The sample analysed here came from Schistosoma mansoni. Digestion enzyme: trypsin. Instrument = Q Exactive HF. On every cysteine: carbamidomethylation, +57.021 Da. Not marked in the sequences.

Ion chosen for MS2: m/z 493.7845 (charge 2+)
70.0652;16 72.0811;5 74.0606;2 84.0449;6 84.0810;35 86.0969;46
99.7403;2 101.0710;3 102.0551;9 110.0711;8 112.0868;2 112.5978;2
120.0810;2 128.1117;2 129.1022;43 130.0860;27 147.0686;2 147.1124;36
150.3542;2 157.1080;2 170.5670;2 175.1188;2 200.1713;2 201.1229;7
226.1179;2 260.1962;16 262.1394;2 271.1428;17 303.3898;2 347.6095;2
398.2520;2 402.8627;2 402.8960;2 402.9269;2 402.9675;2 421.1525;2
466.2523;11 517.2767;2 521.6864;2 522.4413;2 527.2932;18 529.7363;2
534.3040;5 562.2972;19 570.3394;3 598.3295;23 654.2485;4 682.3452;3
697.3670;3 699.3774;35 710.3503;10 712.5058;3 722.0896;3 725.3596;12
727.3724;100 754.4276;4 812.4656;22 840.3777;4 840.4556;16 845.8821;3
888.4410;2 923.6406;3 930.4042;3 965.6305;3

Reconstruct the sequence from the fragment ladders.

Precursor record: m/z 493.7845 | charge 2+ | neutral mass 985.554 Da.

b ladder, starting at 1.007 for a proton, read from the N-terminus:
b 398.2520: +397.2447 = an unread stretch
b 527.2932: +129.0412 = E
b 598.3295: +71.0363 = A
b 727.3724: +129.0429 = E
b 840.4556: +113.0832 = L/I
Spacing between the final b ion and MH+ minus water: 128.10 = K

From these steps alone: [gap 397.2447]EAELK. L stands for leucine or isoleucine, which have the same mass.

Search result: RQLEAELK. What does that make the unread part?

397.2447 Da is RQL, whose residues add up to 397.244.
Whole peptide: calculated 985.556 Da, measured 985.554.

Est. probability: 0.98
Matched peaks: 147.11 (y1 +K), 260.20 (y2 +L), 398.25 (b3 +RQL), 527.29 (b4 +E), 598.33 (b5 +A), 727.37 (b6 +E), 840.46 (b7 +L), 129.10 (y1-H2O), 130.09 (y1-NH3), 710.35 (b6-NH3), 699.38 (a6), 812.47 (a7), 84.04 (imm(E-H2O)), 84.08 (imm(K-NH3)), 86.10 (imm(L/I)), 101.07 (imm(Q)), 102.06 (imm(E)), 112.09 (imm(R-NH3))